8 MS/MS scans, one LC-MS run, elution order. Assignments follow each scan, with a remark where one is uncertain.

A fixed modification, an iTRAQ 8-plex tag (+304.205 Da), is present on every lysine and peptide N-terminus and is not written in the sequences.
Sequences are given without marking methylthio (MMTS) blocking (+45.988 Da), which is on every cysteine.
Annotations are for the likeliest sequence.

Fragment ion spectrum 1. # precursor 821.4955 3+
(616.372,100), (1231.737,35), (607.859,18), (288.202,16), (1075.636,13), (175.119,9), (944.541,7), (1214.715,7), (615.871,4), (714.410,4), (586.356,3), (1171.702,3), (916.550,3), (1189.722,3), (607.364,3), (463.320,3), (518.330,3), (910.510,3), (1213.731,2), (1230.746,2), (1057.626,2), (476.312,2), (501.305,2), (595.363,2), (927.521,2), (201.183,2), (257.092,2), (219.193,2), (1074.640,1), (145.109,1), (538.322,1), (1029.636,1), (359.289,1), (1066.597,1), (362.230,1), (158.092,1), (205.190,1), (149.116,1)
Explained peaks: no ion series assigned
Leading candidate: no peptide assigned
Neutral mass: 2461.465 Da

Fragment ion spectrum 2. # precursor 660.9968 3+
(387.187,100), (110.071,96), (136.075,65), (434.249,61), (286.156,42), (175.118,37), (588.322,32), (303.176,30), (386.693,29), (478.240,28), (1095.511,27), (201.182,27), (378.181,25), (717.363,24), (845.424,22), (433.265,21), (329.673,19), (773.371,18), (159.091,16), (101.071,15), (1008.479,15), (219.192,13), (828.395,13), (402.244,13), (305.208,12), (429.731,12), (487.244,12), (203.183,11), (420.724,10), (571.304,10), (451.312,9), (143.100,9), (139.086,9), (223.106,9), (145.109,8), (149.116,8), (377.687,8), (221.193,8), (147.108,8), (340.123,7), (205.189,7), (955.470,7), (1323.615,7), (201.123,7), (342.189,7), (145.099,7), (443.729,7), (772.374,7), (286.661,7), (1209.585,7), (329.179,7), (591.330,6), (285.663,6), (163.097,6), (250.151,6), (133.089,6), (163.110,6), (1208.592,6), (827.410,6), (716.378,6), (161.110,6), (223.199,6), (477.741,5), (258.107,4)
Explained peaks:
mz,ion
175.118,y1 +R
303.176,y2 +Q
402.244,y3 +V
588.322,y4 +W
717.363,y5 +E
845.424,y6 +Q
1008.479,y7 +Y
1095.511,y8 +S
1208.592,y9 +I
1323.615,y10 +D
434.249,b1 +Q[Deamidated]
571.304,b2 +H
286.156,b2^2
329.673,b3^2 +S
773.371,b4 +D
387.187,b4^2
443.729,b5^2 +I
487.244,b6^2 +S
827.410,y6-H2O
828.395,y6-NH3
378.181,b4-H2O^2
955.470,b6-H2O
478.240,b6-H2O^2
201.123,int IS
258.107,int QE
340.123,int HSD
101.071,Q immonium
110.071,H immonium
136.075,Y immonium
159.091,W immonium
305.208,intact tag
1209.585,y9 M+1
Leading candidate: Q[Deamidated]HSDISYQEWVQR, near certain
Modified residues: deamidation on Q1
Elemental formula: C80[13C]7H129N24[15N]O28
Theoretical neutral mass: 1979.9644 Da
Species: Trichinella pseudospiralis
Neutral mass: 1979.969 Da

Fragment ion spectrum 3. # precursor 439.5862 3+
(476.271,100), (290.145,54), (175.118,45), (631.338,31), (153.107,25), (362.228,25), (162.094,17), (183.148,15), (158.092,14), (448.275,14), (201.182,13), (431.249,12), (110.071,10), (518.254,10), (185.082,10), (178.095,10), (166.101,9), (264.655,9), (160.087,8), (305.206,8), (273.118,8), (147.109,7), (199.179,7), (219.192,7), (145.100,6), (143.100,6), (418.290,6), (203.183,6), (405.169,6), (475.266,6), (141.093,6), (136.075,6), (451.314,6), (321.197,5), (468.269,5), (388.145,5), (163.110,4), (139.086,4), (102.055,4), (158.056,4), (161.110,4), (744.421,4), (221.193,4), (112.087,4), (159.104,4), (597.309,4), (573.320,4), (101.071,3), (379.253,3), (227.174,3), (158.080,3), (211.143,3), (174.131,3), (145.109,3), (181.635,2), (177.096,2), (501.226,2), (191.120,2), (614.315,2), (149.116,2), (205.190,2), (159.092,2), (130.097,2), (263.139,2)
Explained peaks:
mz,ion
175.118,y1 +R
290.145,y2 +N[Deamidated]
405.169,y3 +D
518.254,y4 +L
631.338,y5 +L
744.421,y6 +I
362.228,b1 +G
476.271,b2 +N
573.320,b3 +P
158.092,y1-NH3
273.118,y2-NH3
388.145,y3-NH3
501.226,y4-NH3
614.315,y5-NH3
448.275,a2
183.148,int PI-CO
199.179,int IL-CO
211.143,int PI
227.174,int IL
112.087,R-NH3 immonium
Leading candidate: GNPILLDN[Deamidated]R, near certain
Modified residues: deamidation on N8
Elemental formula: C50[13C]7H97N16[15N]O18
Theoretical neutral mass: 1315.7403 Da
Neutral mass: 1315.737 Da

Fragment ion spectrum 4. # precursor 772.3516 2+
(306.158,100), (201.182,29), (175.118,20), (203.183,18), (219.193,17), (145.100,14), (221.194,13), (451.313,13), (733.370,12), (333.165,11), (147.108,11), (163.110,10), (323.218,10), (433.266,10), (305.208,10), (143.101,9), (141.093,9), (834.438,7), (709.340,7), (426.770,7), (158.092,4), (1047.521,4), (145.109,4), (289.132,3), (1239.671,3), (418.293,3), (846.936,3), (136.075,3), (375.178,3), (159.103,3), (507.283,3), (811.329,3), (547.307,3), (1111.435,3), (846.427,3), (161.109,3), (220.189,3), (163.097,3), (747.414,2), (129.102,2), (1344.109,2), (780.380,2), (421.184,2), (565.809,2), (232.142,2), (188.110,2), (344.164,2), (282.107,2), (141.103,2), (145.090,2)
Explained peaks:
mz,ion
175.118,y1 +R
306.158,y2 +M
421.184,y3 +N[Deamidated]
811.329,y6 +ICQ
1111.435,y9 +NAD
433.266,b1 +Q
547.307,b2 +N
733.370,b4 +AD
158.092,y1-NH3
289.132,y2-NH3
Leading candidate: QNADICQN[Deamidated]MR, near certain
Modified residues: deamidation on N8
Elemental formula: C53[13C]7H102N19[15N]O21S3
Theoretical neutral mass: 1542.6896 Da
Neutral mass: 1542.689 Da

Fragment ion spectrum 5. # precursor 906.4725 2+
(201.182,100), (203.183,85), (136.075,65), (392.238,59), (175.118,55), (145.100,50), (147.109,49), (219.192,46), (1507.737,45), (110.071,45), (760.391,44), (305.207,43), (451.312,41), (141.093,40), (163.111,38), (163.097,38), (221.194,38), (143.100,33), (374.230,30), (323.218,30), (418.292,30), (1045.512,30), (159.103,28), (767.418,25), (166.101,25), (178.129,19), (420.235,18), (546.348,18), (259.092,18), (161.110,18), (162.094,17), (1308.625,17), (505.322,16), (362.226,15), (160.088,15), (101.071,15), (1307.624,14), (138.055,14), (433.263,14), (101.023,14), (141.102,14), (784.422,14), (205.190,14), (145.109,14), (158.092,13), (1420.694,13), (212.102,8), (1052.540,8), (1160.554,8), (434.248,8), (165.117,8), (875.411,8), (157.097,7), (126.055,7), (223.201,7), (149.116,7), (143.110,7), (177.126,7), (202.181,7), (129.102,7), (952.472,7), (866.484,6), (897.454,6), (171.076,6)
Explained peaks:
mz,ion
175.118,y1 +R
760.391,y6
875.411,y7 +D
1045.512,y9 +VA
1160.554,y10 +D
1307.624,y11 +F
1420.694,y12 +I
392.238,b1 +S
505.322,b2 +I
767.418,b4 +FD
866.484,b5 +V
1052.540,b7 +AD
158.092,y1-NH3
897.454,parent-H2O^2
101.071,Q immonium
1308.625,y11 M+1
Leading candidate: SIFDVADQQTVER, near certain
Modified residues: only the fixed ones
Elemental formula: C71[13C]7H126N21[15N]O27
Theoretical neutral mass: 1810.9368 Da
Neutral mass: 1810.930 Da
Cleavage: one end was not made by the enzyme

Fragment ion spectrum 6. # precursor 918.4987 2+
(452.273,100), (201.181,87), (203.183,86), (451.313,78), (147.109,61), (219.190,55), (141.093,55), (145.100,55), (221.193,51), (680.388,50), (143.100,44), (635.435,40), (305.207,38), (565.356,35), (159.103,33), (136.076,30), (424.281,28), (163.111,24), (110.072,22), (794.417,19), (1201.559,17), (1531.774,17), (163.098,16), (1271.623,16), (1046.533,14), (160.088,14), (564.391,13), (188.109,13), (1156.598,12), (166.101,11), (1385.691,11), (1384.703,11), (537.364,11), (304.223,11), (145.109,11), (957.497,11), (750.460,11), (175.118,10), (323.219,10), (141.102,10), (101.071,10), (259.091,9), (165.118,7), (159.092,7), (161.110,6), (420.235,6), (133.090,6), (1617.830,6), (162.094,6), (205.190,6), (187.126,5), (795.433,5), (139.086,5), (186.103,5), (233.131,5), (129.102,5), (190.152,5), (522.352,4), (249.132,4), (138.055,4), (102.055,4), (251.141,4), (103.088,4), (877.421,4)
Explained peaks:
mz,ion
451.313,y1 +K
564.391,y2 +L
635.435,y3 +A
750.460,y4 +N[Deamidated]
1156.598,y7 +NYE
1271.623,y8 +N[Deamidated]
1384.703,y9 +L
452.273,b1 +F
565.356,b2 +L
680.388,b3 +N[Deamidated]
794.417,b4 +N
957.497,b5 +Y
1201.559,b7 +EN[Deamidated]
1385.691,b9 +AL
424.281,a1
537.364,a2
102.055,E immonium
136.076,Y immonium
305.207,intact tag
Leading candidate: FLN[Deamidated]NYEN[Deamidated]ALK, near certain
Modified residues: deamidation on N3 and deamidation on N7
Elemental formula: C70[13C]14H130N18[15N]2O25
Theoretical neutral mass: 1834.9926 Da
Neutral mass: 1834.983 Da

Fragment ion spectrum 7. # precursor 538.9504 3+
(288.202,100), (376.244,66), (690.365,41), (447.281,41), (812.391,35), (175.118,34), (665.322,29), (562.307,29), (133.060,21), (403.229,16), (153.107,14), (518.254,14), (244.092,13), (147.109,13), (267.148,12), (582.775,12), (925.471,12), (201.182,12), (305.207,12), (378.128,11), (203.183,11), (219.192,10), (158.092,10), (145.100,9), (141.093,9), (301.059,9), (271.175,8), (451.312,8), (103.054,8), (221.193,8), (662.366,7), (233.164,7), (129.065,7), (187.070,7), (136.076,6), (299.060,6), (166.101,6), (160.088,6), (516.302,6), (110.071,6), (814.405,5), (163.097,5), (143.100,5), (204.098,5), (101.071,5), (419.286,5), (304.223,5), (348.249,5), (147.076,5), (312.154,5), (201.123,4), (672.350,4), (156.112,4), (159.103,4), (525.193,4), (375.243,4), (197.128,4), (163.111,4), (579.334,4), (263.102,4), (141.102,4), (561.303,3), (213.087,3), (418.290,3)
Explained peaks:
mz,ion
175.118,y1 +R
288.202,y2 +L
403.229,y3 +D
518.254,y4 +D
665.322,y5 +F
812.391,y6 +F
925.471,y7 +I
376.244,b1 +A
447.281,b2 +A
562.307,b3 +N[Deamidated]
690.365,b4 +Q
158.092,y1-NH3
271.175,y2-NH3
348.249,a1
419.286,a2
187.070,int AN[Deamidated]
244.092,int N[Deamidated]Q
263.102,int FD
378.128,int FDD
525.193,int FFDD
101.071,Q immonium
Leading candidate: AAN[Deamidated]QIFFDDLR, near certain
Modified residues: deamidation on N3
Elemental formula: C66[13C]7H111N18[15N]O22
Theoretical neutral mass: 1613.8356 Da
Neutral mass: 1613.829 Da

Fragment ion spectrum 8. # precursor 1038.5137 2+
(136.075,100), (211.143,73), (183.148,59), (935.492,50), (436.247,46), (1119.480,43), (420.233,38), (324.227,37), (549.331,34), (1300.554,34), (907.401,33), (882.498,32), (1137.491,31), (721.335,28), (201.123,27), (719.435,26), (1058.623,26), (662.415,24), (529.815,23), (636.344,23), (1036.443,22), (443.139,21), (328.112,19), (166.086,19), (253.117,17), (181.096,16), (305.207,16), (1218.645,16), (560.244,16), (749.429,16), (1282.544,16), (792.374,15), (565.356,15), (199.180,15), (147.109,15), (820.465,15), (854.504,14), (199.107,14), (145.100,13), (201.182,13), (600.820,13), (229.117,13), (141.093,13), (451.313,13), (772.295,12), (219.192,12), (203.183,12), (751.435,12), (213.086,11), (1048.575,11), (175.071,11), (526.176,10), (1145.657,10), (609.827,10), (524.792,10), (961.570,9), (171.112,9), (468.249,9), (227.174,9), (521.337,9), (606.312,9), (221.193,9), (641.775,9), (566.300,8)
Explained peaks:
mz,ion
166.086,y1 +F
253.117,y2 +S
420.233,b1 +D
606.312,b2 +W
721.335,b3 +D
792.374,b4 +A
907.401,b5 +D
1036.443,b6 +E
1137.491,b7 +T
1300.554,b8 +Y
1119.480,b7-H2O
1282.544,b8-H2O
324.227,int PLL
136.075,Y immonium
305.207,intact tag
Leading candidate: DWDADETYPLLISSF, very likely
Modified residues: only the fixed ones
Elemental formula: C89[13C]7H138N19[15N]O31
Theoretical neutral mass: 2075.0042 Da
Neutral mass: 2075.013 Da
Cleavage: one end was not made by the enzyme

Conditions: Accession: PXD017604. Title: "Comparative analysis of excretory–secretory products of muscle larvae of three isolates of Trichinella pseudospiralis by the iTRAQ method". Sample origin: Trichinella pseudospiralis. Excretory-secretory products of muscle larvae from three geographic isolates of Trichinella pseudospiralis (Russia, USA, Australia) were compared by iTRAQ-based quantitative proteomics. Each isolate was labelled with two iTRAQ channels, and all six were pooled, so every run holds all isolates. Sample conditions: material: excretory-secretory products of muscle larvae; time: muscle larva stage; isolates mixed: USA, Australia, Russia (2 channels each). Digested with trypsin. Data acquired on Q Exactive.